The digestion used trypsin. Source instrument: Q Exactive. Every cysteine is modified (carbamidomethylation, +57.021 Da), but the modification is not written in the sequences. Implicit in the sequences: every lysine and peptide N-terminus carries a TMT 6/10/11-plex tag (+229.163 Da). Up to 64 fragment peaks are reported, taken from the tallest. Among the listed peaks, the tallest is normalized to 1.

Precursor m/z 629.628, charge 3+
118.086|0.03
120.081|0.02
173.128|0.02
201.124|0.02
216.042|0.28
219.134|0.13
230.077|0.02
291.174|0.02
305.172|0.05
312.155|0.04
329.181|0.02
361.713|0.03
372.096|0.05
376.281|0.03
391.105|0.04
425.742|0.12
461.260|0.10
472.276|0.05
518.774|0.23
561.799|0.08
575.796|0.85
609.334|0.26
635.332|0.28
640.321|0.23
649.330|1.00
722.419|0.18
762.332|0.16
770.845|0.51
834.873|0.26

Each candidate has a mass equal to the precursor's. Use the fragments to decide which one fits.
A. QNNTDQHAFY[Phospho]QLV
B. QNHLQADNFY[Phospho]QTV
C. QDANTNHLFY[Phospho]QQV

Answer: B

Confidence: 0.99
Peak identities:
y1+	118.086
y2+	219.134
b2+	472.276
b3+	609.334
b3++	305.172
b4+	722.419
b4++	361.713
b5++	425.742
b6++	461.260
b7++	518.774
b8++	575.796
b9++	649.330
b10++	770.845
b11++	834.873
y2-H2O+	201.124
y3-H2O+	329.181
b9-H2O++	640.321
b10-NH3++	762.332
int DN	230.077
int Y[Phospho]Q	372.096
int FY[Phospho]	391.105
imm(F)	120.081
imm(Y(ph))	216.042